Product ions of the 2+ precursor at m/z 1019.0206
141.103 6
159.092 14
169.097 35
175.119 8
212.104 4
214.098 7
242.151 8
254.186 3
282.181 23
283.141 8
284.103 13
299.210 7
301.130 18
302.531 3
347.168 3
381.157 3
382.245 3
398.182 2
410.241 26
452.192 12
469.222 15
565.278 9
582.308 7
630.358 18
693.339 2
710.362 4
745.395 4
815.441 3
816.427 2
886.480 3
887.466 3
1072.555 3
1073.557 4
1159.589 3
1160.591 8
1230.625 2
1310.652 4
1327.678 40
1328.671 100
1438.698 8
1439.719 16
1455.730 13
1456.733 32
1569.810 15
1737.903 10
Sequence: WNPAIQPASWAANGLLGDR (prob. 99%)
Modified residues: none
Elemental formula: C92H137N27O26
Precursor mass error: +1.9 ppm
Matched intensity: 50%
Bonds covered: 13 of 18
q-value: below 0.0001
Observed mass: 2036.027 Da
Ions assigned:
mz,ion
175.119,y_1
347.168,y_3
630.358,y_6
815.441,y_8
886.480,y_9
1072.555,y_10
1159.589,y_11
1230.625,y_12
1327.678,y_13
1455.730,y_14
301.130,b_2
398.182,b_3
469.222,b_4
582.308,b_5
710.362,b_6
1310.652,y_13-NH3
1438.698,y_14-NH3
284.103,b_2-NH3
381.157,b_3-NH3
452.192,b_4-NH3
565.278,b_5-NH3
693.339,b_6-NH3
282.181,internal-PAI
283.141,internal-NPA
410.241,internal-PAIQ
159.092,Imm-W
1073.557,y_10 13C

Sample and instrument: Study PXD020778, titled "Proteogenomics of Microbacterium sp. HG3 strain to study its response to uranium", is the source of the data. The origin of the sample is Microbacterium sp. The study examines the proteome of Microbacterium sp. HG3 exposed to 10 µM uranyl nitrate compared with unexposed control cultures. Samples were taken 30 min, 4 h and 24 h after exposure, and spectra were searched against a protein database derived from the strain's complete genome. Sample conditions: strain: HG3. The proteins underwent trypsin digestion. Mass spectrometer: Q Exactive HF.